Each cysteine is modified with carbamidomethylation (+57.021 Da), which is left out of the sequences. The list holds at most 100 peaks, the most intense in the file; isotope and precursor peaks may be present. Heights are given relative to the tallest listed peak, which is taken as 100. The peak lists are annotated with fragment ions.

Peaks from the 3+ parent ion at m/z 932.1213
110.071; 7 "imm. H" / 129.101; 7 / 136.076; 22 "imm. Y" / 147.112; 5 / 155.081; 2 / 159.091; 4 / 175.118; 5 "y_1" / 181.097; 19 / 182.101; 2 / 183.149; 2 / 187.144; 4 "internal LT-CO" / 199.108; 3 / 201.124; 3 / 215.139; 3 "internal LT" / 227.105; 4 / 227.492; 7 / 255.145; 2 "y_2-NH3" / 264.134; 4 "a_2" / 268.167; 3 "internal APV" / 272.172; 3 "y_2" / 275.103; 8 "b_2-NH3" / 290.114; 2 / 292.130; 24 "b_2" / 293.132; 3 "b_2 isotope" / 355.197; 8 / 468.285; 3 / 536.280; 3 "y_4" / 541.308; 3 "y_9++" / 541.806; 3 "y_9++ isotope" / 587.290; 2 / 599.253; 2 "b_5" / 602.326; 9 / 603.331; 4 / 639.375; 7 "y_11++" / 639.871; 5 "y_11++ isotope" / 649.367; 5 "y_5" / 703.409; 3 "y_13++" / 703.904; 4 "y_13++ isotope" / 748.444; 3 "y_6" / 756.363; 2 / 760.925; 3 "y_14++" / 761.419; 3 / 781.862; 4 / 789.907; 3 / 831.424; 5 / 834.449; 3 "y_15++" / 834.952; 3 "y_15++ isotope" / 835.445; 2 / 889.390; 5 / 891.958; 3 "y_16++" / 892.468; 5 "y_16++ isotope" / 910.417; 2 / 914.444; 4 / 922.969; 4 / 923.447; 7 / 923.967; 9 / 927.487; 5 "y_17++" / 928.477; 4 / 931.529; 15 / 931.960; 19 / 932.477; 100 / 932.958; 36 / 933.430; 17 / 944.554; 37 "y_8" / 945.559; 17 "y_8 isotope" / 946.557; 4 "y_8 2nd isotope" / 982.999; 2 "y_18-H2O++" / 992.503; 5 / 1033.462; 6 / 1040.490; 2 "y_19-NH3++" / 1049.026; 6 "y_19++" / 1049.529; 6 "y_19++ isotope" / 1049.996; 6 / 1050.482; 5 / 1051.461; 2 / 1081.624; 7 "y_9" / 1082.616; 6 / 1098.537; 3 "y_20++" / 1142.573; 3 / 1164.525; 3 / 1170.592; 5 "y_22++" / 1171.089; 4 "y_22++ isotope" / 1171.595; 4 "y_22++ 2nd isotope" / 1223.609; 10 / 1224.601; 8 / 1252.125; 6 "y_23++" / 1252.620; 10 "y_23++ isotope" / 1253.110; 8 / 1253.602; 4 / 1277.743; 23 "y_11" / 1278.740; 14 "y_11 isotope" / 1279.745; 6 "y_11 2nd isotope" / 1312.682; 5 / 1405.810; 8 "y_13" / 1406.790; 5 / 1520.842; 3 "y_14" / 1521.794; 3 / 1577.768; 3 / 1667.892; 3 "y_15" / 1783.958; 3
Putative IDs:
#1 YQYGSVNEADFDGAPVHPVVLTYPR | near certain, 99%
Modifications: none; Molecular formula: C128H184N32O39; Theoretical neutral mass: 2793.3398 Da; Explained intensity: 44%; Backbone bonds with an ion: 17 of 24; Protein match: Plakophilin-2 (PKP2, A4IF71); Order not fixed by the main ion series: Y1-Q2, G4-S5, N7-E8, G13-A14, P15-V16, P18-V19, T22-Y23

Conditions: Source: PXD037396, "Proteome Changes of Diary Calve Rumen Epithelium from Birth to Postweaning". Species: Bos taurus. Sample details: strain: Holstein; material: rumen epithelium. The protein sample was treated with trypsin for digestion. For these measurements the instrument was Q Exactive HF and fragmentation was done by HCD.